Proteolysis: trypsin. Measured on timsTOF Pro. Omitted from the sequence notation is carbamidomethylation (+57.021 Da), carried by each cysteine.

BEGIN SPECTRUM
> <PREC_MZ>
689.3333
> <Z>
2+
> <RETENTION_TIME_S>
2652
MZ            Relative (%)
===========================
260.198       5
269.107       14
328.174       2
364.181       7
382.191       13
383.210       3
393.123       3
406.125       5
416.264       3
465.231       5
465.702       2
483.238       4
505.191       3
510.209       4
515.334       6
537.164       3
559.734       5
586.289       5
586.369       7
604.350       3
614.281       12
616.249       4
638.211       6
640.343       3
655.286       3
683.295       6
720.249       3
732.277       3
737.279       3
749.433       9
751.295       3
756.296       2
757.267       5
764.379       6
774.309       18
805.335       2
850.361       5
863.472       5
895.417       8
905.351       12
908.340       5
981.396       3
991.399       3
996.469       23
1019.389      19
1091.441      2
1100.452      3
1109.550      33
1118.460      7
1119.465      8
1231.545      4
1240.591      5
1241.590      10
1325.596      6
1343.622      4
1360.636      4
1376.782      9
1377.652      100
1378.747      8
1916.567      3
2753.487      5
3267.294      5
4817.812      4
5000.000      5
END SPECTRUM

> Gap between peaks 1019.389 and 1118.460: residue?
Here the gap is 99.071, a match for valine (V) with its residue mass of 99.068.

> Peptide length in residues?
11 residues.

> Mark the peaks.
[(260.198, "y2"), (604.350, "y5"), (764.379, "y6"), (895.417, "y7"), (996.469, "y8"), (1109.550, "y9"), (1240.591, "y10"), (269.107, "b2"), (382.191, "b3"), (483.238, "b4"), (614.281, "b5"), (774.309, "b6"), (905.351, "b7"), (1019.389, "b8"), (1118.460, "b9"), (559.734, "b9^2+"), (1231.545, "b10"), (364.181, "b3-H2O"), (465.231, "b4-H2O"), (756.296, "b6-H2O"), (1100.452, "b9-H2O"), (991.399, "a8"), (1377.652, "parent"), (393.123, "internal-TMC"), (505.191, "internal-CMNV"), (537.164, "internal-MCMN"), (1119.465, "b9 13C")]

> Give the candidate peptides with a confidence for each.
#1 HMITMCMNVIK [secure]